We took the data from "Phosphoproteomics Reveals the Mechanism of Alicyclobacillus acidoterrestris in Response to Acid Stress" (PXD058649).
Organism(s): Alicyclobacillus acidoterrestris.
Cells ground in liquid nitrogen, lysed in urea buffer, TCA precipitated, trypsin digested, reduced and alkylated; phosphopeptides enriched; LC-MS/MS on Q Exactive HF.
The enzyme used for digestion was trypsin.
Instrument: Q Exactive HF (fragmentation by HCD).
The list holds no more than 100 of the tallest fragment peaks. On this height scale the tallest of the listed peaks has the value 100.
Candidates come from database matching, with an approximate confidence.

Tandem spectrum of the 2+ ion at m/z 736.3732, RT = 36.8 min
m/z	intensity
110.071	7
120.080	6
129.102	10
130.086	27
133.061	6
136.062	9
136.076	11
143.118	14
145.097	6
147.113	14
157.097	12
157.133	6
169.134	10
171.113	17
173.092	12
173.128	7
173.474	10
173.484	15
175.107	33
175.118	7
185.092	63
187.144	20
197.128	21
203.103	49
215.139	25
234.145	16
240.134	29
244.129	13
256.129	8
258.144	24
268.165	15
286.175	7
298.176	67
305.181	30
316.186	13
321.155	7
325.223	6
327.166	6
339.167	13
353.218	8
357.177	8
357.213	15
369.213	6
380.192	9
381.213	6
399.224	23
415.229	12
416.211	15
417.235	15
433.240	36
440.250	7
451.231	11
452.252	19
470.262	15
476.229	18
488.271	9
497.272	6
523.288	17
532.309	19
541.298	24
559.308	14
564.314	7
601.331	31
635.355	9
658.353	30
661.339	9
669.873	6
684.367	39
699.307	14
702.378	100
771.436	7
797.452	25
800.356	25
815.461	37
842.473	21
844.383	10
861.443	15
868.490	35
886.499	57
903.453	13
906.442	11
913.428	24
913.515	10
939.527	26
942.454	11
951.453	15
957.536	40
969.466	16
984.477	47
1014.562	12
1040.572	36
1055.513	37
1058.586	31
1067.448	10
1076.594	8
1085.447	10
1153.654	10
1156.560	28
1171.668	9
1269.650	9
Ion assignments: y1 at 147.113, y2 at 234.145, y3 at 305.181, y4 at 433.240, y5 at 532.309, y6 at 699.307, y7 at 800.356, y9 at 984.477, y10 at 1055.513, y11 at 1156.560, y12 at 1269.650, b2 at 203.103, b3 at 316.186, b4 at 417.235, b5 at 488.271, b6 at 559.308, y1-H2O at 129.102, y1-NH3 at 130.086, y4-H2O at 415.229, y4-NH3 at 416.211, y6-H3PO4 at 601.331, y7-H3PO4 at 702.378, y8-H3PO4 at 815.461, y9-H3PO4 at 886.499, y10-H3PO4 at 957.536, y11-H3PO4 at 1058.586, y12-H3PO4 at 1171.668, b2-H2O at 185.092, b3-H2O at 298.176, b4-H2O at 399.224, b5-H2O at 470.262, b6-H2O at 541.298, a2 at 175.107, internal TA-CO at 145.097, internal TA at 173.092, internal TL-CO at 187.144, internal TL-H2O at 197.128, internal TL at 215.139, internal TAA at 244.129, internal LTA-H2O at 268.165, internal LTA at 286.175, internal LTAA at 357.213
Call: TTLTAAITS[+79.9663]VQASK - 98%
Modifications: phosphorylation on S9
Molecular formula: C59H107N16O25P
Residues whose order the peaks leave open: none